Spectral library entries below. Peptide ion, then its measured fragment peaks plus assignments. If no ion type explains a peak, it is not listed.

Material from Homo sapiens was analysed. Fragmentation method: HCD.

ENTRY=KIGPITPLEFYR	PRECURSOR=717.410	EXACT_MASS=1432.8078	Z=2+
# MZ, RA %, Annotation
120.081, 21, immonium F
136.076, 16, immonium Y
155.082, 5, GP internal
175.119, 7, y1
224.175, 5, b2-H2O
242.185, 6, b2
268.165, 11, IGP internal
299.210, 4, b3
369.215, 12, GPIT internal
485.252, 11, y3
509.346, 4, b5
596.822, 4, y10^2+
708.899, 10, precursor-NH3^2+
824.429, 56, y6
925.478, 33, y7
1135.611, 32, y9
1192.636, 100, y10
1305.734, 24, y11
Estimated probability: 99%